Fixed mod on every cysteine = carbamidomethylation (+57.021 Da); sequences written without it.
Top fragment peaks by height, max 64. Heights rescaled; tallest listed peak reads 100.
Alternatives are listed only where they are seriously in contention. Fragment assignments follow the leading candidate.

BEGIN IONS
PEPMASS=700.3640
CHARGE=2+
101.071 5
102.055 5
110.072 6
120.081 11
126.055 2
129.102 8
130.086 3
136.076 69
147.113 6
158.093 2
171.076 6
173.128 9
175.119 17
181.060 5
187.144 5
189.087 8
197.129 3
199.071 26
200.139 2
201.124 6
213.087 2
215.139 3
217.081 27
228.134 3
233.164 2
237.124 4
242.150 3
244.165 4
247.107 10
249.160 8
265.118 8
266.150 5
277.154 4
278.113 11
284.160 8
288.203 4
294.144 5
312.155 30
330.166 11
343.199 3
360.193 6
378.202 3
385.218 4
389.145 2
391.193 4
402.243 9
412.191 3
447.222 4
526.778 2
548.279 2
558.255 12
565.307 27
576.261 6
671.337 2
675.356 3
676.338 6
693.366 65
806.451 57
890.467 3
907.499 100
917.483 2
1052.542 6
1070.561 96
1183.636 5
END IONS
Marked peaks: 175.119 (y1); 288.203 (y2); 402.243 (y3); 565.307 (y4); 693.366 (y5); 806.451 (y6); 907.499 (y7); 1070.561 (y8); 1183.636 (y9); 217.081 (b2); 330.166 (b3); 158.093 (y1-NH3); 385.218 (y3-NH3); 548.279 (y4-NH3); 676.338 (y5-NH3); 890.467 (y7-NH3); 1052.542 (y8-H2O); 526.778 (y8-H2O++); 199.071 (b2-H2O); 312.155 (b3-H2O); 576.261 (b5-H2O); 102.055 (a1); 189.087 (a2); 173.128 (SI-CO internal); 187.144 (TI-CO internal); 197.129 (TI-H2O internal); 200.139 (NI-CO internal); 201.124 (SI internal); 215.139 (TI internal); 228.134 (NI internal); 237.124 (YT-CO internal); 242.150 (IQ internal); 247.107 (YT-H2O internal); 249.160 (IY-CO internal); 265.118 (YT internal); 277.154 (IY internal); 278.113 (YN internal); 343.199 (TIQ internal); 360.193 (IYT-H2O internal); 378.202 (IYT internal); 101.071 (imm Q); 136.076 (imm Y)
Putative peptide: ESIYTIQYNIR
Estimated probability: 99%
PTMs: none
Elemental formula: C63H98N16O20
Calculated mass: 1398.7143 Da
Precursor error: -0.6 ppm
Intensity explained: 87%
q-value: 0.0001
Observed mass: 1398.713 Da

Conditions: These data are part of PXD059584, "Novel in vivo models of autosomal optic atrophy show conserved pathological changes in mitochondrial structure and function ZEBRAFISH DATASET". The sample is from Danio rerio. Sample conditions: material: larval heads. The protease here was trypsin. Source instrument: Q Exactive. Peaks come from MaxQuant's processed lists, in which most multiply charged fragments are given as 1+.